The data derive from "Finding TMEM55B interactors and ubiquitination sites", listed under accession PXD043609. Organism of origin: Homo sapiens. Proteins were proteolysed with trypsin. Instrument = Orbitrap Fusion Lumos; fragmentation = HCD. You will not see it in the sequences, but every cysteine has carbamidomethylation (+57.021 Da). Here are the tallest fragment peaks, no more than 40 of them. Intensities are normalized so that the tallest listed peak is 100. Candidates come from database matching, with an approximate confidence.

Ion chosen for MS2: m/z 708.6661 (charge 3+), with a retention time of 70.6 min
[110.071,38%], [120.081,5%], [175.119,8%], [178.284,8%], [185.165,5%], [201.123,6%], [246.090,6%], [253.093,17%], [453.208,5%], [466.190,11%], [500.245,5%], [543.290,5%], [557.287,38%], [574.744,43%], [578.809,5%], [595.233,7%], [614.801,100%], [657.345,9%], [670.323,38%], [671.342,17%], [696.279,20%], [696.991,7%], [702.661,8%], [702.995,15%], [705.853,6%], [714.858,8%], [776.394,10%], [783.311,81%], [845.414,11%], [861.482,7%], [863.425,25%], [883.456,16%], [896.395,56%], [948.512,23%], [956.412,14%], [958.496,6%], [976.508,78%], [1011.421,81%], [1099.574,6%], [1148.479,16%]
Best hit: DLRDYLSLHDISTEMCR
Confidence: 0.99
Intensity explained: 89%
Cleavages seen: 12 of 16
Observed mass: 2122.976 Da
Order not fixed by the main ion series: L2-D4, Y5-L6, M15-C16
Ions assigned:
175.119 → y1
466.190 → y3
595.233 → y4
696.279 → y5
783.311 → y6
896.395 → y7
1011.421 → y8
1148.479 → y9
574.744 → y9²⁺
670.323 → y16³⁺
500.245 → b4
776.394 → b6
863.425 → b7
976.508 → b8
557.287 → b9²⁺
614.801 → b10²⁺
671.342 → b11²⁺
714.858 → b12²⁺
845.414 → b7-H2O
958.496 → b8-H2O
705.853 → b12-H2O²⁺
201.123 → a2
948.512 → a8
702.661 → precursor-H2O³⁺
702.995 → precursor-NH3³⁺
253.093 → internal HD
453.208 → internal SLHD
110.071 → Imm-H